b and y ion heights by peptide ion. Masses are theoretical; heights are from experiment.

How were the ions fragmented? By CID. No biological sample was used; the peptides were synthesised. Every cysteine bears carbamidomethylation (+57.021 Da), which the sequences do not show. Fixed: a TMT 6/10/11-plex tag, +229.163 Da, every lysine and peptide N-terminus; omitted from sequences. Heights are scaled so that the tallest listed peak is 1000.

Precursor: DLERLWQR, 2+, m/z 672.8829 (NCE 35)
500.788(1000) [y7(2+)]  587.324(240) [b3]  585.827(190) [b7(2+)]  345.197(180) [b1]  1170.647(170) [b7]  758.442(150) [y5]  1000.569(150) [y7]  602.341(130) [y4]
743.425(50) [b4]  379.725(40) [y5(2+)]  489.257(40) [y3]  458.281(30) [b2]  1042.588(30) [b6]  521.798(20) [b6(2+)]  856.509(20) [b5]  887.485(20) [y6]
303.178(10) [y2]

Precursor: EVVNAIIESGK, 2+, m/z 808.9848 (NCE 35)
762.456(1000) [y5]  855.514(838) [b6]  1060.620(727) [y8]  458.281(697) [b2]  520.329(687) [y3]  742.430(646) [b5]  649.372(565) [y4]  875.540(545) [y6]
1159.688(515) [y9]  671.393(505) [b4]  557.350(495) [b3]  968.598(434) [b7]  1097.640(404) [b8]  946.577(394) [y7]  359.213(354) [b1]  1258.757(313) [y10]
433.297(273) [y2]  376.276(182) [y1]  1184.672(121) [b9]  473.792(91) [y7(2+)]  1241.694(71) [b10]  530.814(30) [y8(2+)]

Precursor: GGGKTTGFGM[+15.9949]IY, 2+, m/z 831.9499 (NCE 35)
684.871(1000) [b10(2+)]  741.413(837) [b11(2+)]  611.353(377) [b9(2+)]  582.843(306) [b8(2+)]  804.360(194) [y7]  758.492(133) [b4]  480.798(71) [b6(2+)]  960.588(71) [b6]
660.347(61) [y10(2+)]  287.192(51) [b1]  509.308(51) [b7(2+)]  859.540(51) [b5]  1164.678(51) [b8]  442.201(41) [y3]  499.222(41) [y4]  688.858(41) [y11(2+)]
703.312(41) [y6]  1017.609(41) [b7]  1319.687(41) [y10]  401.235(31) [b3]  1221.699(31) [b9]  344.213(20) [b2]  631.836(20) [y9(2+)]  646.291(20) [y5]
1376.708(20) [y11]  295.165(10) [y2]

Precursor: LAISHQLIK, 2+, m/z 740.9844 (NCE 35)
954.593(1000) [y6]  376.276(770) [y1]  414.291(720) [b2]  527.375(670) [b3]  602.444(610) [y3]  867.561(550) [y5]  614.407(500) [b4]  1105.693(480) [b8]
489.360(450) [y2]  879.525(450) [b6]  992.609(420) [b7]  1138.715(390) [y8]  343.254(380) [b1]  730.502(350) [y4]  1067.677(320) [y7]  751.466(140) [b5]
496.808(90) [b7(2+)]  440.266(80) [b6(2+)]  569.861(80) [y8(2+)]  477.800(20) [y6(2+)]  434.284(10) [y5(2+)]  534.342(10) [y7(2+)]

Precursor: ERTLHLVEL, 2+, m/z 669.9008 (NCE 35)
604.353(1000) [b8(2+)]  539.832(580) [b7(2+)]  490.298(350) [b6(2+)]  433.756(220) [b5(2+)]  490.798(160) [y8(2+)]  866.505(60) [b5]  729.446(50) [b4]  980.589(40) [y8]
610.356(30) [y5]  979.589(30) [b6]  1078.657(30) [b7]  359.213(20) [b1]  473.297(20) [y4]  360.213(10) [y3]  515.314(10) [b2]  616.362(10) [b3]

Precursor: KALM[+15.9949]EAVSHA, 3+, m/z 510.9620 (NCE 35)
652.886(1000) [b8(2+)]  609.370(690) [b7(2+)]  559.836(320) [b6(2+)]  459.796(250) [b4(2+)]  484.251(200) [y5]  524.317(110) [b5(2+)]  227.114(90) [y2]  314.146(70) [y3]
386.278(50) [b3(2+)]  294.218(30) [b1(2+)]  329.736(30) [b2(2+)]  587.428(30) [b1]  613.294(30) [y6]  413.214(20) [y4]  207.111(10) [y4(2+)]  721.416(10) [b9(2+)]

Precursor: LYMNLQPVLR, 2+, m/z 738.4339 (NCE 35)
992.544(1000) [b6]  1133.614(980) [y9]  343.254(590) [b1]  506.318(500) [b2]  970.550(460) [y8]  484.324(420) [y4]  864.485(380) [b5]  751.401(320) [b4]
637.358(290) [b3]  839.510(280) [y7]  1301.749(200) [b9]  612.383(190) [y5]  1188.665(180) [b8]  725.467(130) [y6]  485.779(110) [y8(2+)]  288.203(40) [y2]
387.271(20) [y3]  567.310(20) [y9(2+)]  1089.596(10) [b7]

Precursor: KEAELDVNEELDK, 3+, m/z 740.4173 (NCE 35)
572.834(1000) [b6(2+)]  808.433(520) [b10(2+)]  376.276(290) [y1]  622.369(270) [b7(2+)]  679.390(250) [b8(2+)]  864.975(250) [b11(2+)]  604.387(240) [y3]  922.488(200) [b12(2+)]
491.303(190) [y2]  458.779(180) [b4(2+)]  976.515(170) [y6]  1075.583(160) [y7]  733.429(140) [y4]  862.472(110) [y5]  515.321(100) [b5(2+)]  358.739(60) [b2(2+)]
743.911(40) [b9(2+)]  1144.661(40) [b6]  1190.610(40) [y8]  1243.730(40) [b7]  716.471(30) [b2]  916.550(30) [b4]  1029.635(30) [b5]  394.258(20) [b3(2+)]
587.428(20) [b1]  1303.694(20) [y9]

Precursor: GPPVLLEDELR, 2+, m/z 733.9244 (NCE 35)
1050.603(1000) [b8]  1180.657(760) [y10]  1179.646(710) [b9]  288.203(660) [y2]  417.246(620) [y3]  693.450(570) [b5]  935.576(510) [b7]  532.273(360) [y4]
590.832(360) [y10(2+)]  580.366(350) [b4]  806.534(290) [b6]  287.192(260) [b1]  1292.730(190) [b10]  887.483(160) [y7]  1083.604(160) [y9]  774.399(140) [y6]
661.315(80) [y5]  384.244(40) [b2]  542.306(40) [y9(2+)]  986.552(30) [y8]  481.297(10) [b3]